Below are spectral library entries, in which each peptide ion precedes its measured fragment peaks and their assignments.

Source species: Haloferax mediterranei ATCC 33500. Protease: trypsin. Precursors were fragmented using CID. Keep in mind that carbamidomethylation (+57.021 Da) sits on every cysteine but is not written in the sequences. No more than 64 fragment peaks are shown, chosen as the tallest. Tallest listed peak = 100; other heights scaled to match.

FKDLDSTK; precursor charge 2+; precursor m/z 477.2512
(84.080,100) imm(K-NH3)
(106.950,39)
(120.080,59) imm(F)
(122.940,13)
(129.103,93) y1-H2O
(130.085,76) y1-NH3
(147.112,22) y1
(160.039,9)
(202.104,35)
(209.132,32)
(229.116,25)
(262.051,14)
(283.147,7)
(284.188,14)
(310.960,30)
(335.190,10) y3
(347.938,9)
(348.828,23)
(351.644,27)
(376.848,27)
(386.216,12)
(391.195,10) b3
(398.806,6)
(402.332,49)
(403.718,21) y7²⁺
(412.555,20)
(414.174,27)
(424.246,35)
(431.541,20)
(431.949,38)
(436.822,10)
(436.941,29)
(439.818,18)
(444.666,9)
(447.206,43)
(450.733,11)
(451.225,14)
(458.782,25)
(459.675,21)
(461.684,16)
(467.688,20)
(468.700,32)
(472.539,54)
(479.551,7)
(537.246,10)
(573.302,12)
(589.861,50)
(619.299,14) b5
(620.379,11)
(620.791,11)
(624.299,14)
(642.307,42)
(642.355,7)
(644.273,6)
(660.322,29) y6-H2O
(660.860,7)
(677.357,10)
(678.325,51) y6
(678.900,6)
(681.527,7)
(806.429,24) y7
(806.462,6)
(816.260,11)
(850.450,17)
Reliability: 0.95